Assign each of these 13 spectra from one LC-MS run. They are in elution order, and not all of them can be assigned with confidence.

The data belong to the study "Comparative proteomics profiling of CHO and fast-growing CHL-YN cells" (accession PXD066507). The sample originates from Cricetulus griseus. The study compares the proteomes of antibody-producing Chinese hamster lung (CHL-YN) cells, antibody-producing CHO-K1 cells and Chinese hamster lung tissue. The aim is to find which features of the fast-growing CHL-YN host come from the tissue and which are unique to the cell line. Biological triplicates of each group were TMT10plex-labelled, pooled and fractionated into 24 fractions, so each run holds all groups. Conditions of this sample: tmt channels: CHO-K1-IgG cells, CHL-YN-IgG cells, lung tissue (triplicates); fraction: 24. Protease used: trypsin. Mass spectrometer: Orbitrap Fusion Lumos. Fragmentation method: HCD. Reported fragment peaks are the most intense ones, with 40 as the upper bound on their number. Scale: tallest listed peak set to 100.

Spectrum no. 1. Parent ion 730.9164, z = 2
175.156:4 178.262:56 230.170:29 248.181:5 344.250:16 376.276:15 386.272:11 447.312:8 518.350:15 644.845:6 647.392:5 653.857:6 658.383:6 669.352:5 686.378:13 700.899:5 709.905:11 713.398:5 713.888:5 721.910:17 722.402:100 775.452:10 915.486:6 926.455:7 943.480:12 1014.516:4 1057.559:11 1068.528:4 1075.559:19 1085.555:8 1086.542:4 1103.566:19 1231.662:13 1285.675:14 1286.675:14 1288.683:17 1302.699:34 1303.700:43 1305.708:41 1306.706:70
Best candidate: [TMT6plex]-RGNEQEAAK[TMT6plex] - 0.99
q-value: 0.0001
Ion assignments:
tag ion 230.170
y1 376.276
b1 386.272
y2 447.312
y3 518.350
y4 647.392
a4 658.383
b4-NH3 669.352
b4 686.378
precursor-H2O++ 721.910
precursor-NH3++ 722.402
y5 775.452
a6 915.486
b6-NH3 926.455
b6 943.480
b7 1014.516
a8 1057.559
b8-NH3 1068.528
y8 1075.559
b8 1085.555

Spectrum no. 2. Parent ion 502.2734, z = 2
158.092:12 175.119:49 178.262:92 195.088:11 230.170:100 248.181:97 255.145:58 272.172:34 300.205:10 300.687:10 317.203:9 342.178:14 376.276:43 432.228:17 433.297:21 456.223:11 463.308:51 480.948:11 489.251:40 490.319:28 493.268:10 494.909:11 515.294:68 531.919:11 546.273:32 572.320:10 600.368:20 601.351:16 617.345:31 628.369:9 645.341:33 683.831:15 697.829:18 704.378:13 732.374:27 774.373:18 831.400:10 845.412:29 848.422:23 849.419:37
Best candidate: [TMT6plex]-SGDGVSPR - 0.99
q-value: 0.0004; Protein match: Ligand dependent nuclear receptor corepressor (A0A8C2MT11); Protein positions: 126-133
Ion assignments:
y1-NH3 158.092
y1 175.119
tag ion 230.170
y2-NH3 255.145
y2 272.172
b1 317.203
y3-NH3 342.178
b3 489.251
precursor-H2O++ 493.268
y5 515.294
b4 546.273
a5 617.345
b5 645.341
a6 704.378
b6 732.374

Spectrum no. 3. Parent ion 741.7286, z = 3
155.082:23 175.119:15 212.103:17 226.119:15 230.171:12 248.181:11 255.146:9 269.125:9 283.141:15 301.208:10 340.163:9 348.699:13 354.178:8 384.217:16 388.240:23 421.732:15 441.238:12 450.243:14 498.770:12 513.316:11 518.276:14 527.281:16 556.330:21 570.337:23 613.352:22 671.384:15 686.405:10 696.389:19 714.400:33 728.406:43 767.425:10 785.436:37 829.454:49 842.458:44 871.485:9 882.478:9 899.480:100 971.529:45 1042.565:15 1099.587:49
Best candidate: [TMT6plex]-ASPAGTAGGPGAGAAATGTGPVAAR - 0.99
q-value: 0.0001
Ion assignments:
internal GP 155.082
y1 175.119
internal GGP 212.103
internal PAG 226.119
tag ion 230.171
internal GGPG 269.125
internal AGGP 283.141
b1 301.208
internal PGAGA 354.178
b2 388.240
y5 513.316
b4 556.330
y6 570.337
b5 613.352
y7 671.384
a6 686.405
b6-H2O 696.389
b6 714.400
y8 728.406
b7-H2O 767.425
b7 785.436
y9 829.454
b8 842.458
a9 871.485
y10-H2O 882.478
b9 899.480
y11 971.529
y12 1042.565
y13 1099.587

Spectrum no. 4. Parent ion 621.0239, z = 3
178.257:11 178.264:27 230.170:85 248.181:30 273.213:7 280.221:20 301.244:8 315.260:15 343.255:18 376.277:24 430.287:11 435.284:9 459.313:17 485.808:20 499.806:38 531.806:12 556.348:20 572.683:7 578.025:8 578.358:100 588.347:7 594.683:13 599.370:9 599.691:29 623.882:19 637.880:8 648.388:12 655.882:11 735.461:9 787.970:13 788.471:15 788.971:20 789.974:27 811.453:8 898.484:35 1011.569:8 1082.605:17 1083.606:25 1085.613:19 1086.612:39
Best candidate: [TMT6plex]-K[TMT6plex]M[Oxidation]AQELYM[Oxidation]K[TMT6plex] - 0.65
Ion assignments:
tag ion 230.170
y1 376.277
y2-CH4SO 459.313
b5++ 531.806
b6++ 588.347
precursor-CH4SO+++ 599.691
y4-CH4SO 735.461
b3-NH3 788.471

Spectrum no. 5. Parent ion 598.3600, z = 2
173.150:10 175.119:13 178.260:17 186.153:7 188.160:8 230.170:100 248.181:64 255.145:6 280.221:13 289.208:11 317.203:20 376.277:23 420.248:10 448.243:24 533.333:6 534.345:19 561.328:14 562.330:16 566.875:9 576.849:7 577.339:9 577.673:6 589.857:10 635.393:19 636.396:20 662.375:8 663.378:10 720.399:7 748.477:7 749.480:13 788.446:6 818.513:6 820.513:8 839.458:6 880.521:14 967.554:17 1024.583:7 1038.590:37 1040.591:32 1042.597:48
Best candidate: [TMT6plex]-SMLTGTK[TMT6plex] - 0.99
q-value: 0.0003; Protein match: Perilipin-4 (Plin4, A0A3L7HKZ8); Protein positions: 192-198
Ion assignments:
tag ion 230.170
a1 289.208
b1 317.203
y1 376.277
a2 420.248
b2 448.243
a3 533.333
y3 534.345
b3 561.328
y4 635.393
b4 662.375
y5 748.477

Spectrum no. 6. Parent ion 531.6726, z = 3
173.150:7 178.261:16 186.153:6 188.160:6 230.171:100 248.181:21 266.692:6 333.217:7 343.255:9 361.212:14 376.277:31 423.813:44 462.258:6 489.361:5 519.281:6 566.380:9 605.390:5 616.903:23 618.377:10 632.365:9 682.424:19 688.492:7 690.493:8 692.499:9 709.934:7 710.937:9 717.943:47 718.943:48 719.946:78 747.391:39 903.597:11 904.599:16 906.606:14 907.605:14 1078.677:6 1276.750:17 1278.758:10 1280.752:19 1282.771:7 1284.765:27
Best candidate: [TMT6plex]-MTGLDLK[TMT6plex]K[TMT6plex] - 0.99
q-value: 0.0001; Protein match: 28S ribosomal protein S22, mitochondrial (Mrps22, G3GSW2); Protein positions: 81-88
Ion assignments:
tag ion 230.171
a1 333.217
b1 361.212
y1 376.277
y3++ 423.813
b2 462.258
b3 519.281
y6++ 566.380
y7++ 616.903
b4 632.365
b5 747.391

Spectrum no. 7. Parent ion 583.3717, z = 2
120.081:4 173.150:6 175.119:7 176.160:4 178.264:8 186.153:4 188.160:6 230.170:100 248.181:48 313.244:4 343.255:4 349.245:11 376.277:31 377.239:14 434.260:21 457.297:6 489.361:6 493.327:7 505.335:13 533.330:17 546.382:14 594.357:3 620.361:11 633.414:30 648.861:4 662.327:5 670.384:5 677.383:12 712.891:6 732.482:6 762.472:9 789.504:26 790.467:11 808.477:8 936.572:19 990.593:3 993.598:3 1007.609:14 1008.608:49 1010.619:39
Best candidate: [TMT6plex]-FGVSGLK[TMT6plex] - 0.99
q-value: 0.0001
Ion assignments:
immonium F 120.081
tag ion 230.170
a1 349.245
y1 376.277
b1 377.239
b2 434.260
y2 489.361
a3 505.335
b3 533.330
y3 546.382
b4 620.361
y4 633.414
b5 677.383
y5 732.482
a6 762.472
y6 789.504
b6 790.467

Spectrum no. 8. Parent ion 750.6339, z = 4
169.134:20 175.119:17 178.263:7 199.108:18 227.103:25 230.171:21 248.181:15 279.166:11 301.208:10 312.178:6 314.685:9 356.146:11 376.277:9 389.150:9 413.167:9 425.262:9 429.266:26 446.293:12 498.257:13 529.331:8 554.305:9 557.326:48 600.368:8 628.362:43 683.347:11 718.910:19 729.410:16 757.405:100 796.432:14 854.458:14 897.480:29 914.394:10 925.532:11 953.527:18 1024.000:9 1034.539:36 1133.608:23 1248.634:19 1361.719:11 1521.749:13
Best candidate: [TMT6plex]-AQQAEPVPEEGLC[Carbamidomethyl]LDVHTLEELHR - 0.99
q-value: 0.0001
Ion assignments:
y1 175.119
internal EP-CO 199.108
internal EP 227.103
tag ion 230.171
b1 301.208
y2 312.178
internal PEE 356.146
internal C[Carbamidomethyl]LD 389.150
internal PEEG 413.167
y3 425.262
b2 429.266
a3 529.331
y4 554.305
b3 557.326
a4 600.368
b4 628.362
y5 683.347
a5 729.410
b5 757.405
y6 796.432
b6 854.458
y7 897.480
a7 925.532
b7 953.527
y17++ 1024.000
y8 1034.539
y9 1133.608
y10 1248.634
y11 1361.719
y12 1521.749

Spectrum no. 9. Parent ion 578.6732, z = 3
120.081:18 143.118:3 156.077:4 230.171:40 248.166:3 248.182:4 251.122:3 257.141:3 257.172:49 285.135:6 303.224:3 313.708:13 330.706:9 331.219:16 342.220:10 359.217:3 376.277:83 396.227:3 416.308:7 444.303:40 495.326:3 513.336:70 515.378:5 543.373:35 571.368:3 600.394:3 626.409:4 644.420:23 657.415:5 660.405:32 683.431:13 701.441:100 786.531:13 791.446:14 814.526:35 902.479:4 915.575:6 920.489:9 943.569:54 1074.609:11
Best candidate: [TMT6plex]-TIVTGIEMFHK[TMT6plex] - 0.99
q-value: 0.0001
Ion assignments:
immonium F 120.081
tag ion 230.171
internal FH-CO 257.141
y2++ 257.172
internal FH 285.135
a1 303.224
y3++ 330.706
b1 331.219
y1 376.277
y4++ 396.227
a2 416.308
b2 444.303
y2-H2O 495.326
y2 513.336
a3 515.378
b3 543.373
b4-H2O 626.409
b4 644.420
y3 660.405
b5-H2O 683.431
b5 701.441
a6 786.531
y4 791.446
b6 814.526
y5-H2O 902.479
a7 915.575
y5 920.489
b7 943.569
b8 1074.609

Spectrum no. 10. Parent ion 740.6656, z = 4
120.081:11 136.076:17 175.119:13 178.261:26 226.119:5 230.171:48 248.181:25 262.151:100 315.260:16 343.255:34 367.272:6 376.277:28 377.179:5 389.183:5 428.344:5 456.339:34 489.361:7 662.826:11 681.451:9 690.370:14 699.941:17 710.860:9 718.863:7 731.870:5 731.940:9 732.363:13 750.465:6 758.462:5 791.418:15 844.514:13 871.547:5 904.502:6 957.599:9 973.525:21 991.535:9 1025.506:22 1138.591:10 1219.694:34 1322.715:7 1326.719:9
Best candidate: [TMT6plex]-MTLDTLSIYETPSM[Oxidation]GLLDK[TMT6plex]K[TMT6plex] - 0.90
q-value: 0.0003; Protein match: Eukaryotic translation initiation factor 3 subunit B (Eif3b, A0A3L7HQ14); Protein positions: 428-447
Ion assignments:
immonium Y 136.076
tag ion 230.171
y2++ 367.272
y1 376.277
b4 690.370
y9-CH4SO++ 699.941
y9++ 731.940
b5 791.418
b6 904.502
b7-H2O 973.525
b7 991.535

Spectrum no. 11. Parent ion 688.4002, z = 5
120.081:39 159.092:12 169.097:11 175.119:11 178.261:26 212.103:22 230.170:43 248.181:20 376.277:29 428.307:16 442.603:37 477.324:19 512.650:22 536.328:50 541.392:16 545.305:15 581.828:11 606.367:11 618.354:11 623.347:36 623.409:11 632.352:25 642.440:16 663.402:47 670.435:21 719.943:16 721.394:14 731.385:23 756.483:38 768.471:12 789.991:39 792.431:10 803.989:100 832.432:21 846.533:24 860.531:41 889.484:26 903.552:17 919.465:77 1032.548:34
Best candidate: [TMT6plex]-VVITNFPAPK[TMT6plex]PLDIQVPNFPADETK[TMT6plex] - 0.90
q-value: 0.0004
Ion assignments:
immonium F 120.081
tag ion 230.170
y1 376.277
b2 428.307
y2 477.324
b3 541.392
y3 606.367
internal PAPK[TMT6plex] 623.409
b4 642.440
y4 721.394
b5 756.483
y5 792.431
y6 889.484
b6 903.552
Apparently also in the isolation window: [TMT6plex]-K[TMT6plex]GELRPADLPAIISTWQELR (4+), giving y1 175.119, y4 545.305, y5 731.385, y6 832.432, y7 919.465, y8 1032.548

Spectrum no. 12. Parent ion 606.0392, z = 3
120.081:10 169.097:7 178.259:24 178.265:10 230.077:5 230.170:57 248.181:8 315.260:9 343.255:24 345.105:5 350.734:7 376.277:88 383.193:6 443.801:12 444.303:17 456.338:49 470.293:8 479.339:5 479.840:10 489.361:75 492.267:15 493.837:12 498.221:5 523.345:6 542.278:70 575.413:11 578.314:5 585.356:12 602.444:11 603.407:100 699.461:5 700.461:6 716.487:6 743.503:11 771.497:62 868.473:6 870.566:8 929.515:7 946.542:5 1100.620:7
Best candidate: [TMT6plex]-LLFPAVDDNLLK[TMT6plex] - 0.99
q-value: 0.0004; Protein match: DNA topoisomerase 2 (Top2b, A0A098KXG8); Protein positions: 825-836
Ion assignments:
immonium F 120.081
internal PA 169.097
internal DN 230.077
tag ion 230.170
a1 315.260
b1 343.255
internal DDN 345.105
y1 376.277
internal PAVD 383.193
b2 456.338
y2 489.361
internal PAVDD 498.221
a3 575.413
y3 602.444
b3 603.407
y4-NH3 699.461
b4 700.461
y4 716.487
a5 743.503
b5 771.497
b6 870.566
y6-NH3 929.515
y6 946.542
b8 1100.620

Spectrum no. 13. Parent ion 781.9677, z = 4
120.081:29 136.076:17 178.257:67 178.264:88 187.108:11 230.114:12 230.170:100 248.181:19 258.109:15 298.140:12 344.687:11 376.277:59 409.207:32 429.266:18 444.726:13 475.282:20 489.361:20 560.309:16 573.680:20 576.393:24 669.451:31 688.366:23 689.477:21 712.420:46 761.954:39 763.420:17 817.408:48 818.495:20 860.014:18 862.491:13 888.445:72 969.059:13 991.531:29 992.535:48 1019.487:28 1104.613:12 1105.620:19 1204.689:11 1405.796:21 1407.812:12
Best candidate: [TMT6plex]-TK[TMT6plex]VHAELADVLTEAVVDSVLSIK[TMT6plex] - 0.90
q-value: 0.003
Ion assignments:
tag ion 230.170
y1 376.277
b9+++ 475.282
y2 489.361
y3 576.393
y4 689.477
b9++ 712.420
b10++ 761.954
b11++ 818.495
b12-H2O++ 860.014
b14++ 969.059